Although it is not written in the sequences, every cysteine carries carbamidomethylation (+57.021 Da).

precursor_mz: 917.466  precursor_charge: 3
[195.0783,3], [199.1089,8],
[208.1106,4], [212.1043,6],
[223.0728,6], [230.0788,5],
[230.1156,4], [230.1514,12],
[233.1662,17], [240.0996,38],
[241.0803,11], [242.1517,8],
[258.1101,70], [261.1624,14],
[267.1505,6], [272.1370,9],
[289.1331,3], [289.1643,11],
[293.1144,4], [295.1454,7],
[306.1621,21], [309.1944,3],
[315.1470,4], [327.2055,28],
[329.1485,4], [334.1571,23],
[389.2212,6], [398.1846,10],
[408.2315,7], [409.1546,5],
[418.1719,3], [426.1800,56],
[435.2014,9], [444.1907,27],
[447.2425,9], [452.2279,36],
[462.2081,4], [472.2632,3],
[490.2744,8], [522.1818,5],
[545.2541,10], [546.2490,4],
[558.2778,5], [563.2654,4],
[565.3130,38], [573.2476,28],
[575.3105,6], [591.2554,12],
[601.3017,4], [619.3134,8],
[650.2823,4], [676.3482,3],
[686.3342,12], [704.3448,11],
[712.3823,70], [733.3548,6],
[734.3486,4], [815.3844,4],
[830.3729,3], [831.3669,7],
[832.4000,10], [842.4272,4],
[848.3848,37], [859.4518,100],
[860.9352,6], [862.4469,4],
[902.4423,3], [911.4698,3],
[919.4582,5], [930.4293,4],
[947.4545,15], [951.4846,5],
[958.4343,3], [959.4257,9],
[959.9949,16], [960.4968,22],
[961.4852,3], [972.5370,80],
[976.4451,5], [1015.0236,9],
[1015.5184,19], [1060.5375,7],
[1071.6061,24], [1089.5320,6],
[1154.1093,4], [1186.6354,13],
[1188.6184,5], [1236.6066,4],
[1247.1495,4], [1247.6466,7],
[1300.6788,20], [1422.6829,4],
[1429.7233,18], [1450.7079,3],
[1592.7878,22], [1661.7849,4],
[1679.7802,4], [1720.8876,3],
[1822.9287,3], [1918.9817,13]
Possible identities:
1. EQWFLQPTKYENDVLFFIYNR	near certain, 99%
Modified residues: none
Calculated monoisotopic mass: 2749.3540 Da
Matched intensity: 82%
Cleavages seen: 18 of 20
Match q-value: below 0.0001
Measured neutral mass: 2749.376 Da
Stretches of unproven order: E1-Q2, N20-R21
Fragment assignments: 289.1643 -> y2, 452.2279 -> y3, 565.3130 -> y4, 712.3823 -> y5, 859.4518 -> y6, 972.5370 -> y7, 1071.6061 -> y8, 1186.6354 -> y9, 1300.6788 -> y10, 1429.7233 -> y11, 1592.7878 -> y12, 1720.8876 -> y13, 911.4698 -> y14^2+, 1918.9817 -> y15, 959.9949 -> y15^2+, 1154.1093 -> y18^2+, 1247.1495 -> y19^2+, 258.1101 -> b2, 444.1907 -> b3, 591.2554 -> b4, 704.3448 -> b5, 832.4000 -> b6, 1450.7079 -> b11, 1679.7802 -> b13, 272.1370 -> y2-NH3, 435.2014 -> y3-NH3, 842.4272 -> y6-NH3, 951.4846 -> y15-NH3^2+, 1015.0236 -> y16-H2O^2+, 1015.5184 -> y16-NH3^2+, 240.0996 -> b2-H2O, 241.0803 -> b2-NH3, 426.1800 -> b3-H2O, 573.2476 -> b4-H2O, 686.3342 -> b5-H2O, 815.3844 -> b6-NH3, 1661.7849 -> b13-H2O, 230.1156 -> a2, 563.2654 -> a4, 676.3482 -> a5, 199.1089 -> int(PT), 230.0788 -> int(ND), 230.1514 -> int(TK), 233.1662 -> int(FL-CO), 242.1517 -> int(LQ), 261.1624 -> int(FL), 267.1505 -> int(FF-CO), 293.1144 -> int(YE), 295.1454 -> int(FF), 306.1621 -> int(WF-CO), 309.1944 -> int(PTK-H2O), 315.1470 -> int(QW), 327.2055 -> int(PTK), 329.1485 -> int(NDV), 334.1571 -> int(WF), 389.2212 -> int(FLQ), 408.2315 -> int(LFF), 447.2425 -> int(WFL), 619.3134 -> int(PTKYE), 733.3548 -> int(PTKYEN), 960.4968 -> y15^2+ 13C, 1247.6466 -> y19^2+ 13C

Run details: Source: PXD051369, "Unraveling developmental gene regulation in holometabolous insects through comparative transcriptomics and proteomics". The biological source of the sample is Bombyx mori. Recorded for this sample: material: whole animal; time: egg, freshly laid (white); stage: egg. Cleaved with trypsin. Acquisition details: instrument Orbitrap Exploris 480, fragmentation HCD.